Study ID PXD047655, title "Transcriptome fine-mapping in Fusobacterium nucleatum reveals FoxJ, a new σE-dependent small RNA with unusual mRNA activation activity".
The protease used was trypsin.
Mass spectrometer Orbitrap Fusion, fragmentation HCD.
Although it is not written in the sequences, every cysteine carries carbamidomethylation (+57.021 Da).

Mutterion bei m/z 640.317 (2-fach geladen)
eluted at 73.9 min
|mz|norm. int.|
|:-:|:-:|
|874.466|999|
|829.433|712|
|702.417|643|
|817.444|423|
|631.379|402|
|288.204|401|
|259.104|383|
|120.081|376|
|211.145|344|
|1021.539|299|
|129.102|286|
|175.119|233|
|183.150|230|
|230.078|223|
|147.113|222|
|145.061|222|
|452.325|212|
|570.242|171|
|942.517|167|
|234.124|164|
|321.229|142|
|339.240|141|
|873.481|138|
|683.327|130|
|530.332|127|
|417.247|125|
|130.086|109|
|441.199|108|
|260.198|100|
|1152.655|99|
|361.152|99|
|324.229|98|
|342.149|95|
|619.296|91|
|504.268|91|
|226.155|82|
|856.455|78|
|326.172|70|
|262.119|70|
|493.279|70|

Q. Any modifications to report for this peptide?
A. Yes: deamidation on N6.

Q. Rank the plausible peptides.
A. SGNFGN(deam)ATLELR, probability 99%

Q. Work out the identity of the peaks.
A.
874.466 y8+
702.417 y6+
817.444 y7+
631.379 y5+
288.204 y2+
259.104 b3+
120.081 Imm-F
1021.539 y9+
175.119 y1+
145.061 b2+
234.124 NF-CO internal
530.332 y4+
417.247 y3+
856.455 y8-H2O+
262.119 NF internal

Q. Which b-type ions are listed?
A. b2 and b3.

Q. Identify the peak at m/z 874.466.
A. Assignment for m/z 874.466: y8+, i.e. the last 8 residues (GNATLELR), charge 1+.